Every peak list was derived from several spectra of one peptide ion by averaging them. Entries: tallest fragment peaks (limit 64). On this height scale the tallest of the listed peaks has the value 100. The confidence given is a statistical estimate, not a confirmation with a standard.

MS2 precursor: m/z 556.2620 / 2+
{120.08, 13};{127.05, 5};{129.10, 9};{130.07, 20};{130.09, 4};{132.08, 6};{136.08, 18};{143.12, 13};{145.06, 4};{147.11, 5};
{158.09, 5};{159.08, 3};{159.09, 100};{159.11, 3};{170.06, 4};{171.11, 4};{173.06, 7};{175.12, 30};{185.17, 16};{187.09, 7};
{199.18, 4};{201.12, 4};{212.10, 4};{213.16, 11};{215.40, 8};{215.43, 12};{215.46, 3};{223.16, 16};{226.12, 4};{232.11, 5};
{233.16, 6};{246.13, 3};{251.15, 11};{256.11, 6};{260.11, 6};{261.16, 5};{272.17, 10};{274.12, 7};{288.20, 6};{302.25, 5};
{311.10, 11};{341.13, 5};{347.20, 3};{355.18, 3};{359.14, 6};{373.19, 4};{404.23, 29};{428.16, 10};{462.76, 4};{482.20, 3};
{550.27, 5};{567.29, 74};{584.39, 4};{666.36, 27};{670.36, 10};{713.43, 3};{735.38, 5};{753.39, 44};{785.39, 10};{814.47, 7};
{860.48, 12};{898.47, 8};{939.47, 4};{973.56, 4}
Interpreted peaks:
- Imm-W, 159.09
- y5, 567.29
- y7, 753.39
- y1, 175.12
- y4, 404.23
- y6, 666.36
- Imm-Y, 136.08
- b4-18, 428.16
- internal WS, 274.12
- b2, 173.06
- internal WS-18, 256.11
- b3, 359.14
- y5-17, 550.27
- y1-17, 158.09
- b3-18, 341.13
- y7-18, 735.38
- internal WSV, 373.19
- y8, 939.47
- a2, 145.06
- y3, 347.20
- internal WS-28, 246.13
- internal WSV-18, 355.18
Leading candidate: GDWSVYGTAR (prob. 99%)
Modifications: none
Theoretical neutral mass: 1110.5094 Da
Bond coverage: 7 of 9
Protein match: MltA-interacting protein (mipA, P0A908)
Location: 209-218
Protein's organism: Escherichia coli
Stretches of unproven order: G1-D2, T8-A9

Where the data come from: Sampled organism(s): Escherichia coli. Fragmentation used: HCD.